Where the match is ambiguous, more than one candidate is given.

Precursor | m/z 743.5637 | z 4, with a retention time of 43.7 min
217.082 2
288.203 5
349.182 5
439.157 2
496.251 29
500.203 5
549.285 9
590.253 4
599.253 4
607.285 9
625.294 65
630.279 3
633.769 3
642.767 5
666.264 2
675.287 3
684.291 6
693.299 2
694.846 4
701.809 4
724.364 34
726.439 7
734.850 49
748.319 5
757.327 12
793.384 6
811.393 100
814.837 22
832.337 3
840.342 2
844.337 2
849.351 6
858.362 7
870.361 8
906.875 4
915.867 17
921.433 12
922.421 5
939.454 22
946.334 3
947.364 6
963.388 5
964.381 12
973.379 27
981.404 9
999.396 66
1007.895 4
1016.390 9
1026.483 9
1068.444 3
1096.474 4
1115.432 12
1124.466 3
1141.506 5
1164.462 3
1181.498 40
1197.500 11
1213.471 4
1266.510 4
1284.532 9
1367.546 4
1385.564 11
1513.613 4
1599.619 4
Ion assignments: 811.393: y7+, 999.396: b9+, 625.294: y5+, 724.364: y6+, 496.251: y4+, 973.379: b18++, 814.837: b15++, 939.454: y8+, 915.867: b17++, 921.433: y8-H2O+, 757.327: b14++, 964.381: b18-H2O++, 1115.432: b21-H2O++, 1385.564: b13+, 1197.500: b11+, 1284.532: b12+, 981.404: b9-H2O+, 607.285: y5-H2O+, 1026.483: y9+, 870.361: b8+, 858.362: b16++, 793.384: y7-H2O+, 849.351: b16-H2O++, 684.291: b13-H2O++, 922.421: y8-NH3+, 500.203: b9++, 1141.506: y10+, 642.767: b12++, 748.319: b14-H2O++, 349.182: y3+, 590.253: b11-H2O++, 1007.895: b19-H2O++, 599.253: b11++, 1266.510: b12-H2O+, 633.769: b12-H2O++, 217.082: b2+, 693.299: b13++, 439.157: int. GDHE
Proposed sequence: SEESKGDHEPTSTQDSDDSQSVEFSSR
Conf.: 99%
Mods: none
Calculated monoisotopic mass: 2970.2235 Da
Residues whose order the peaks leave open: S1-E2, E3-H8, P10-T11, S25-R27

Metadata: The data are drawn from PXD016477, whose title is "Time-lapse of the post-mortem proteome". The material is from Mus musculus. Conditions of this sample: strain: CBB6F1; material: mandible (dentary); genotype: wild type; treatment: post-mortem at 21 °C; time: 24 h post-mortem. Cleavage enzyme: trypsin. Measurements were performed with Q Exactive as the instrument.